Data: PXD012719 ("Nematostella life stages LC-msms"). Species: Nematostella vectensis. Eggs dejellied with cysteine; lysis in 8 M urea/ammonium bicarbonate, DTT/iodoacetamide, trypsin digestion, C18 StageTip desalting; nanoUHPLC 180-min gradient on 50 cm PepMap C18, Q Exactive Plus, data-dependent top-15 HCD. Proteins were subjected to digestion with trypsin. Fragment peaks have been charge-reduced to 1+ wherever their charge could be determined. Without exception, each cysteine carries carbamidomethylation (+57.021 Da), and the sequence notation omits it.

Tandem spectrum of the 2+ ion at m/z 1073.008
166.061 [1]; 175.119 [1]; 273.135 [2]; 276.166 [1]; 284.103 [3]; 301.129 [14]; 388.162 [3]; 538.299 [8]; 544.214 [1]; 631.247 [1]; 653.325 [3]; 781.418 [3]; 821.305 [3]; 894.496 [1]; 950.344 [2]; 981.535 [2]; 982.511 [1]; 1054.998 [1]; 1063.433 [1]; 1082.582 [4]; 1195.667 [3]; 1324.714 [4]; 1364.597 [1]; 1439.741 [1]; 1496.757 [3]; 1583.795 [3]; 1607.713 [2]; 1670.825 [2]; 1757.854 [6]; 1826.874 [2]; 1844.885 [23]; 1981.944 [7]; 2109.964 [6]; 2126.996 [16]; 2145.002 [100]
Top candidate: YHSSSSGDELTSLKDYVTR
How sure: 0.99
Theoretical neutral mass: 2144.0022 Da
Matched intensity: 88%
Backbone bonds with an ion: 17 of 18
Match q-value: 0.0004
Measured neutral mass: 2144.001 Da
Residues the ladder does not order: Y16-V17
Ion assignments:
y1: 175.119
y2: 276.166
y4: 538.299
y5: 653.325
y6: 781.418
y7: 894.496
y8: 981.535
y9: 1082.582
y10: 1195.667
y11: 1324.714
y12: 1439.741
y13: 1496.757
y14: 1583.795
y15: 1670.825
y16: 1757.854
y17: 1844.885
y18: 1981.944
b2: 301.129
b3: 388.162
b8: 821.305
b9: 950.344
b10: 1063.433
b13: 1364.597
b15: 1607.713
y17-H2O: 1826.874
b5-H2O: 544.214
b6-H2O: 631.247
a2: 273.135
p: 2145.002